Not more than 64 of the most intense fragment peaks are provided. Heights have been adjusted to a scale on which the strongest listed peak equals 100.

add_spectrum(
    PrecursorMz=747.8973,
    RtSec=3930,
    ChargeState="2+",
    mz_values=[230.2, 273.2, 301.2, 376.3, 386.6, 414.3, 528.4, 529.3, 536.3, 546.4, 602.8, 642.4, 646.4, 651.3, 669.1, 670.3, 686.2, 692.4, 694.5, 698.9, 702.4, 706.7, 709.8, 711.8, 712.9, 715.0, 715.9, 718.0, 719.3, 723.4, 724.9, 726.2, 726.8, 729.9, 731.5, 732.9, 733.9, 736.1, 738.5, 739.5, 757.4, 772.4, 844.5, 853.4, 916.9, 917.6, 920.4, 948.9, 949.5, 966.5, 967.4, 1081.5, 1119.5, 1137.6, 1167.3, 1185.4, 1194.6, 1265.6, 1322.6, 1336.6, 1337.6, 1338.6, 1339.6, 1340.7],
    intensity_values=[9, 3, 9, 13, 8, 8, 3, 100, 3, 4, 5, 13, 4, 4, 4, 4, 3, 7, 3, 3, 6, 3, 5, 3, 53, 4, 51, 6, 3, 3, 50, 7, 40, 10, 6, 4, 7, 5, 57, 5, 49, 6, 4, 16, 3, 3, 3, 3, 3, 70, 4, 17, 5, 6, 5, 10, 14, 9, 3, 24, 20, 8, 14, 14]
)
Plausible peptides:
1. (tmt)-ALDLDSS(fo)C(cam)K(tmt), 0.90
Mods: a TMT 6/10/11-plex tag on the N-terminus, formylation on S7, carbamidomethylation on C8 and a TMT 6/10/11-plex tag on K9 | Formula: C57[13C]8H109N13[15N]2O22S | Calculated mass: 1493.7801 Da | Mass error: -0.1 ppm | Share of listed intensity explained: 39% | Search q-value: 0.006 | Species: Homo sapiens | Precursor neutral mass: 1493.780 Da
Peaks accounted for: 273.2 -> a1+ | 301.2 -> b1+ | 376.3 -> y1+ | 414.3 -> b2+ | 529.3 -> b3+ | 536.3 -> y2+ | 642.4 -> b4+ | 651.3 -> y3+ | 757.4 -> b5+ | 844.5 -> b6+ | 853.4 -> y5+ | 949.5 -> y6-NH3+ | 966.5 -> y6+ | 967.4 -> y6+ iso1 | 1081.5 -> y7+ | 1119.5 -> b8+ | 1194.6 -> y8+

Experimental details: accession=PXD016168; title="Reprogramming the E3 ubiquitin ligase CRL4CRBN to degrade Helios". The sample under study is from Homo sapiens. Sample details: run type: fraction series; strain: Jurkat; material: cells; health: T-cell acute lymphoblastic leukemia cell line; time: 4 hours; tmt channels: vehicle (DMSO) x3, ALV1 1 µM, ALV2 1 µM; fraction: 2. The proteins were cleaved with trypsin. Data were collected with CID fragmentation on Orbitrap Fusion Lumos. Fragment masses are of low resolution, good to about 0.5 m/z.